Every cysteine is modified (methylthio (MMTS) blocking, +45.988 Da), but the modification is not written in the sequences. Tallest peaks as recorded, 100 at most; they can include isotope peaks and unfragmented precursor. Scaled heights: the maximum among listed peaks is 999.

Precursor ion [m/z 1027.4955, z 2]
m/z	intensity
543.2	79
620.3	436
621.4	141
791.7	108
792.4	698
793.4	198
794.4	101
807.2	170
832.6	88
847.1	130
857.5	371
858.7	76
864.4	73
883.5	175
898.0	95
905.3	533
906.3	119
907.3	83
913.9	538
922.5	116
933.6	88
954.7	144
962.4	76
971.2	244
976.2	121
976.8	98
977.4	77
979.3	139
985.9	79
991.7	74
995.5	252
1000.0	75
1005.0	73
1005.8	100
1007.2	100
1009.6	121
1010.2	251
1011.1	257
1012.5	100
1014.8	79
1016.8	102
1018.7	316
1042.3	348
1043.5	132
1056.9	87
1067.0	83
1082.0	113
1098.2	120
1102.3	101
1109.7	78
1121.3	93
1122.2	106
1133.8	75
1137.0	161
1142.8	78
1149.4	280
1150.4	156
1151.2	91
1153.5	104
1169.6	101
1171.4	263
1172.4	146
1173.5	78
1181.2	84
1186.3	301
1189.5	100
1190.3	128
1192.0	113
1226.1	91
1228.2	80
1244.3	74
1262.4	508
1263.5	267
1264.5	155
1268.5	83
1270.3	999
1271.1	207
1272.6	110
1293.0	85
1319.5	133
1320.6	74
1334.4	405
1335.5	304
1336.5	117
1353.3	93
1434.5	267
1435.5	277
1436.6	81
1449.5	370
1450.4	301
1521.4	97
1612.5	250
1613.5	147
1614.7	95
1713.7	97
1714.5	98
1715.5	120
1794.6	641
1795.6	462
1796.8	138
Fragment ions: 620.3 is y6; 792.4 is y8; 905.3 is y9; 1042.3 is y10; 1171.4 is y11; 1334.4 is y12; 1449.5 is y13; 1612.5 is y14; 1713.7 is y15; 857.5 is y15(2+); 913.9 is y16(2+); 1149.4 is b9; 1262.4 is b10; 1319.5 is b11; 1434.5 is b12; 1521.4 is b13; 1794.6 is b16; 1244.3 is b10-H2O; 1018.7 is prec-H2O(2+); 621.4 is y6 iso1; 793.4 is y8 iso1; 906.3 is y9 iso1; 1043.5 is y10 iso1; 1150.4 is b9 iso1; 1172.4 is y11 iso1; 1263.5 is b10 iso1; 1320.6 is b11 iso1; 1335.5 is y12 iso1; 1435.5 is b12 iso1; 1450.4 is y13 iso1; 1613.5 is y14 iso1; 1714.5 is y15 iso1; 1795.6 is b16 iso1
ID: INLTYDYEHLGDSASDLK (0.90)
PTMs: none; Monoisotopic mass: 2052.9640 Da; Mass error: +6.0 ppm; Intensity explained: 52%; Protein match: NADH-ubiquinone oxidoreductase 75 kDa subunit, mitochondrial (BEMITA_LOCUS10417, A0A9P0AHB5); Protein positions: 441-458; Order not shown by the fragments: I1-N2, A14-D16, L17-K18

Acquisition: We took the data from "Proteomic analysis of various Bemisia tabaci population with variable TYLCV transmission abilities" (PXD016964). The sample was obtained from Bemisia tabaci. The protease used was trypsin. What were the spectra measured on? LTQ Orbitrap Velos. Expect fragment mass errors of up to 0.5 m/z.